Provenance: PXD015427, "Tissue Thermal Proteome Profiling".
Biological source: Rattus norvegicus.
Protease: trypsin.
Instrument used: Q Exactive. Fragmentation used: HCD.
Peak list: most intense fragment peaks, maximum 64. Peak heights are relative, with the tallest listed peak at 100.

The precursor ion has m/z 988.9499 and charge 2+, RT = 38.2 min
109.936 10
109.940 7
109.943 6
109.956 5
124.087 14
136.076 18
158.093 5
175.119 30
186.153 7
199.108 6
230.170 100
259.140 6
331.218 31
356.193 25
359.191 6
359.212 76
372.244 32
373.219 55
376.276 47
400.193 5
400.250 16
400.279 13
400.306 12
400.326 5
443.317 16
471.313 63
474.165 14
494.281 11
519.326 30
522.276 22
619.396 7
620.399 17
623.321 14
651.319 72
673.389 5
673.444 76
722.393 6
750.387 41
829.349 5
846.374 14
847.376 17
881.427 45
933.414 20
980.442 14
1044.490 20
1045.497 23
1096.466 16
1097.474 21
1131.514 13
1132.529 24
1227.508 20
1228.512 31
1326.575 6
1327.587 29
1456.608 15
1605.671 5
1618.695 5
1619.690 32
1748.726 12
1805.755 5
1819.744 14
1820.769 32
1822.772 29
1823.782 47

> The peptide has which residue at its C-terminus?
Arginine (R)

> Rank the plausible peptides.
* (tmt)-EYEVMYSPSC(cam)EPTR (prob. 99%)

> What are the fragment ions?
230.170 intact tag, 359.212 b1, 651.319 b3, 373.219 y3, 881.427 b5, 750.387 b4, 331.218 a1, 175.119 y1, 356.193 y3-NH3, 1045.497 b6 iso1, 522.276 b2, 1097.474 y9 iso1, 1227.508 y10, 1044.490 b6, 933.414 y8, 136.076 immonium Y, 1096.466 y9, 474.165 internal PSC(cam)E, 980.442 prec-NH3++, 623.321 a3, 846.374 y7, 1131.514 b7, 494.281 a2, 1326.575 y11, 199.108 internal PT, 259.140 y2-NH3, 722.393 a4, 1618.695 y13, 158.093 y1-NH3, 829.349 y7-NH3

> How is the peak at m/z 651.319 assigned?
You are looking at b3 at m/z 651.319, which corresponds to the first 3 residues (EYE), charge 1+.